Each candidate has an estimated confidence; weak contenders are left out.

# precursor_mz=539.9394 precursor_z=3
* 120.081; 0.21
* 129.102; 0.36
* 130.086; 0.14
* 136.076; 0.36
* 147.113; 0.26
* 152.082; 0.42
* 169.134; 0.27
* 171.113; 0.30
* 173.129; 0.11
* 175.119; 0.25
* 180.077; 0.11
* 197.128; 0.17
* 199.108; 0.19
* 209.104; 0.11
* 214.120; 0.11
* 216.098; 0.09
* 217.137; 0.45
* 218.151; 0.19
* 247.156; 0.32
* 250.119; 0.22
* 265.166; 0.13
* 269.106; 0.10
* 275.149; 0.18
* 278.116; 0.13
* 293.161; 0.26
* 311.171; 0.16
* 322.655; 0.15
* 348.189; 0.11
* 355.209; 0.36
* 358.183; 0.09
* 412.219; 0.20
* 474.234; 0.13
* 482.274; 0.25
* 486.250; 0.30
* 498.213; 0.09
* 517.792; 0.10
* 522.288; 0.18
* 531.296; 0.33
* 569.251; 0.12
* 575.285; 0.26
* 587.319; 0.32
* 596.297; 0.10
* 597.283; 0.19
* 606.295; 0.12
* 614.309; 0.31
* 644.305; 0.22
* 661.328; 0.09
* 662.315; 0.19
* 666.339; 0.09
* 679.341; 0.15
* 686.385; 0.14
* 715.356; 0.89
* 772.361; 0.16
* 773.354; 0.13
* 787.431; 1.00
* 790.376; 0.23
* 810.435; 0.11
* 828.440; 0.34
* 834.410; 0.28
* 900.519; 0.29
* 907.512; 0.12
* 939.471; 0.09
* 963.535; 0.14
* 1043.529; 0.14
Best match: TPVNYSQLTQMHAK
Certainty: very high
Other possibilities: nothing close
Chemical formula: C70H112N20O22S | Mass error: -1.1 ppm | Share of listed intensity explained: 54% | Backbone bonds with an ion: 11 of 13 | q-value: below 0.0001 | Protein match: Glutathione peroxidase (A0A8J9RWX6) | Position in protein: 70-83 | Residues whose order the peaks leave open: T1-P2, V3-N4
Ion assignments: 715.356 -> y6, 355.209 -> y3, 129.102 -> y1-18, 136.076 -> Y immonium, 828.440 -> y7, 614.309 -> y5, 486.250 -> y4, 171.113 -> a2, 169.134 -> internal PV-28, 575.285 -> b5, 147.113 -> y1, 790.376 -> b7, 250.119 -> internal NY-28, 644.305 -> b6-18, 412.219 -> b4, 218.151 -> y2, 662.315 -> b6, 597.283 -> y5-17, 199.108 -> b2, 197.128 -> internal PV, 311.171 -> internal PVN, 772.361 -> b7-18, 130.086 -> y1-17, 1043.529 -> y9, 773.354 -> b7-17, 278.116 -> internal NY, 474.234 -> internal PVNY, 209.104 -> internal HA, 214.120 -> internal VN, 810.435 -> y7-18, 269.106 -> internal MH, 358.183 -> y6(2+), 939.471 -> y8-17, 498.213 -> internal TQMH, 216.098 -> internal SQ

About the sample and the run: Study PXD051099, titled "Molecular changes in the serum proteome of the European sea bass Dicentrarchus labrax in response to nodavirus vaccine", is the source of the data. Derived from Dicentrarchus labrax. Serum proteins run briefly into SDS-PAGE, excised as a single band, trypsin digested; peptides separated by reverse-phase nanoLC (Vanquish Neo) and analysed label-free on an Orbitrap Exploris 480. Digestion was done with trypsin. Analysis was carried out on Orbitrap Exploris 480.